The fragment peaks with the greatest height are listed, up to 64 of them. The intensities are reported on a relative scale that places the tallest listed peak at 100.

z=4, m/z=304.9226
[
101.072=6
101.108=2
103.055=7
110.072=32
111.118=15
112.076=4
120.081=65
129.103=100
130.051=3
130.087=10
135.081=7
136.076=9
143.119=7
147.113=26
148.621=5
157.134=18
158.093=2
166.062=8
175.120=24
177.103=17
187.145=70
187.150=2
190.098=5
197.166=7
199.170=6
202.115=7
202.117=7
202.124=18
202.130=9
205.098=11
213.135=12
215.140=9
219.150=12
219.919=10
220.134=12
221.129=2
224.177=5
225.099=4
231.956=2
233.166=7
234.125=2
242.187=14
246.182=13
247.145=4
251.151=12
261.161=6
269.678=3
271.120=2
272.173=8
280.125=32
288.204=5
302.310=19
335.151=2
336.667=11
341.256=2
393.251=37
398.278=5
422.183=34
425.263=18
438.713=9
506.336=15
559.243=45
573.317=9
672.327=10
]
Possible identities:
1. KLVGFIHSC[+57.0215]R (99%)
Modifications: carbamidomethylation on C9
Molecular formula: C54H89N17O13S
Theoretical neutral mass: 1215.6546 Da
Error: +5.4 ppm
Backbone bonds with an ion: 8 of 9
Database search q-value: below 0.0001
Protein match: Extended synaptotagmin-1 (ESYT1, A0AAF6DMB5)
Location: 999-1008
Protein's organism: Bos taurus
Measured neutral mass: 1215.661 Da
Order taken from the database: K1-L2
Fragment ions: 101.11 -> a1, 110.07 -> immonium H, 120.08 -> immonium F, 158.09 -> y1-NH3, 175.12 -> y1, 224.18 -> b2-H2O, 242.19 -> b2, 271.12 -> y4-H2O²⁺, 280.13 -> y4²⁺, 335.15 -> y2, 336.67 -> y5²⁺, 341.26 -> b3, 398.28 -> b4, 422.18 -> y3, 438.71 -> y7²⁺, 559.24 -> y4, 672.33 -> y5

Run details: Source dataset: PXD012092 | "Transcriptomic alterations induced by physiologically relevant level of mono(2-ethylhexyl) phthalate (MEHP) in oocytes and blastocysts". The sample was taken from Bos taurus. Experimental condition: material: in vitro matured oocytes (pool of 200). Digested with trypsin. Data were collected on Q Exactive.